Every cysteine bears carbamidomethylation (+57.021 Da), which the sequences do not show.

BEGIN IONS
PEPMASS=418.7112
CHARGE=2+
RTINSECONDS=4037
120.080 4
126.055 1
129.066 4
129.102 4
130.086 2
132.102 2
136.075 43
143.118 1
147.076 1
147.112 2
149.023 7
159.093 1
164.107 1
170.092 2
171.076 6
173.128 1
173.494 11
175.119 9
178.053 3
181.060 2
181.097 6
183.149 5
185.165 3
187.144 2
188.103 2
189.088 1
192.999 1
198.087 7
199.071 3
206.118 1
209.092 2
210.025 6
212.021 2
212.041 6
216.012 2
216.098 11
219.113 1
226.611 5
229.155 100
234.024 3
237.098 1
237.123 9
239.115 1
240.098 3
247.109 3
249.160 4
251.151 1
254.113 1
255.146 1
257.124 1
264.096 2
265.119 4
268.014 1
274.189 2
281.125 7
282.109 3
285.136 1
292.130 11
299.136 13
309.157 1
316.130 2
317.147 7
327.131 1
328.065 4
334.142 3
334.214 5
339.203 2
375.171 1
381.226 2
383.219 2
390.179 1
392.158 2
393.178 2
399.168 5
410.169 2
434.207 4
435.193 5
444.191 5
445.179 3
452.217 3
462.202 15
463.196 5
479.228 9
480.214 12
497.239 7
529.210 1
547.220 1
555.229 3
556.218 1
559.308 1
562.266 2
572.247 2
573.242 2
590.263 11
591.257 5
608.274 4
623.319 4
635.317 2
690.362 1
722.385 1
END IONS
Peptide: QSTYQPL 98%
Elemental formula: C37H57N9O13
Theoretical neutral mass: 835.4076 Da
Explained intensity: 54%
Bonds covered: 5 of 6
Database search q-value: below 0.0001
Organism: Mus musculus
Precursor neutral mass: 835.408 Da
Residues the ladder does not order: Q1-S2
Annotated peaks: 132.102 [y1] | 136.075 [imm. Y] | 171.076 [int ST-H2O] | 188.103 [a2] | 189.088 [int ST] | 198.087 [b2-H2O] | 199.071 [b2-NH3] | 216.098 [b2] | 229.155 [y2] | 237.123 [int TY-CO] | 247.109 [int TY-H2O] | 265.119 [int TY] | 292.130 [int YQ] | 299.136 [b3-H2O] | 317.147 [b3] | 339.203 [y3-H2O] | 393.178 [int TYQ] | 452.217 [a4] | 462.202 [b4-H2O] | 480.214 [b4] | 590.263 [b5-H2O] | 608.274 [b5]

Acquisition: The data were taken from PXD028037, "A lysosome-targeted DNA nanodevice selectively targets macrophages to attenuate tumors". Organism: Mus musculus. The sample was digested using trypsin. Fragmentation by HCD; spectra measured on Orbitrap Fusion Lumos.